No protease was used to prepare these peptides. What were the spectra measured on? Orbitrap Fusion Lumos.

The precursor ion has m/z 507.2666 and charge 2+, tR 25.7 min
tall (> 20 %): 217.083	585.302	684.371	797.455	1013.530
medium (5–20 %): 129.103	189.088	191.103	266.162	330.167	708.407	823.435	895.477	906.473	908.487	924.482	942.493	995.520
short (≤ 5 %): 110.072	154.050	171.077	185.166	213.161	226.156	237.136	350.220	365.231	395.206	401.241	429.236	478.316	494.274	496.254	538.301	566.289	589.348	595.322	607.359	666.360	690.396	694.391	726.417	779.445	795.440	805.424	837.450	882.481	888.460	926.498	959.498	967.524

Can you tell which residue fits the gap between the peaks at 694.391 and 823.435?
For a gap of 129.044, the match is glutamate (E), with residue mass 129.043.

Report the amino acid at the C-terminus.
Alanine, written A.

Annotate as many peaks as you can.
y2+ 191.103, y5+ 585.302, y6+ 684.371, y7+ 797.455, y8+ 926.498, b2+ 217.083, b3+ 330.167, b4+ 429.236, b6+ 694.391, b7+ 823.435, b8+ 924.482, y6-H2O+ 666.360, y7-H2O+ 779.445, y8-H2O+ 908.487, b7-H2O+ 805.424, b8-H2O+ 906.473, a2+ 189.088, a4+ 401.241, a7+ 795.440, parent+ 1013.530, internal-LV-CO 185.166, internal-LV 213.161, internal-VH 237.136, internal-HK 266.162, internal-LVH 350.220, internal-VHK 365.231, internal-HKE 395.206, internal-LVHK 478.316, internal-VHKE 494.274, internal-HKET 496.254, immonium H 110.072

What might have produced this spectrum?
#1 SELVHKETA (99%)

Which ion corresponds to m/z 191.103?
What appears at m/z 191.103 is y2+, namely the last 2 residues (TA), charge 1+.

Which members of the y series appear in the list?
y2, y5, y6, y7 and y8.

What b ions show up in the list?
b2, b3, b4, b6, b7 and b8.

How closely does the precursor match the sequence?
The theoretical m/z is 507.2667, which gives an error of -0.3 ppm.